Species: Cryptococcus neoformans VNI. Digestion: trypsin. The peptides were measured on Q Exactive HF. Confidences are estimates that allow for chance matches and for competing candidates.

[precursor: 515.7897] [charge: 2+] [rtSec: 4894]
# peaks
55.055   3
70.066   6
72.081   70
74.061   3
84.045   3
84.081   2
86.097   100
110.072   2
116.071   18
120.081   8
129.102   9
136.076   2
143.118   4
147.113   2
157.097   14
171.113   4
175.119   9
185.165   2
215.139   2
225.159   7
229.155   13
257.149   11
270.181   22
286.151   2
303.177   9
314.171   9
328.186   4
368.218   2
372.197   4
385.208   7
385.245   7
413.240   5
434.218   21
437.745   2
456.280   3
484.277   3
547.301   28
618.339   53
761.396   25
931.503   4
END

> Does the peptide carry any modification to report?
Yes, report methylation on E4.

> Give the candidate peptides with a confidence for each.
#1 VGLE[Methyl]ALMQR 90%

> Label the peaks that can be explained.
86.097 = imm L/I; 72.081 = imm V; 618.339 = y5; 547.301 = y4; 761.396 = y6; 270.181 = b3; 434.218 = y3; 157.097 = b2; 229.155 = int(LE[Methyl]-CO); 257.149 = int(LE[Methyl]); 129.102 = a2; 314.171 = int(GLE[Methyl]); 175.119 = y1; 303.177 = y2; 385.245 = a4; 385.208 = int(GLE[Methyl]A); 413.240 = b4; 143.118 = int(GL-CO); 931.503 = y8; 171.113 = int(GL); 328.186 = int(LE[Methyl]A); 372.197 = y6-H2O^2; 484.277 = b5; 456.280 = a5; 84.045 = imm Q-NH3; 437.745 = y7^2; 286.151 = y2-NH3

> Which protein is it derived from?
NAD-specific glutamate dehydrogenase (CNAG_00879, J9VU39), residues 1008 to 1016.

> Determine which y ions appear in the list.
y1, y2, y3, y4, y5, y6, y7 and y8.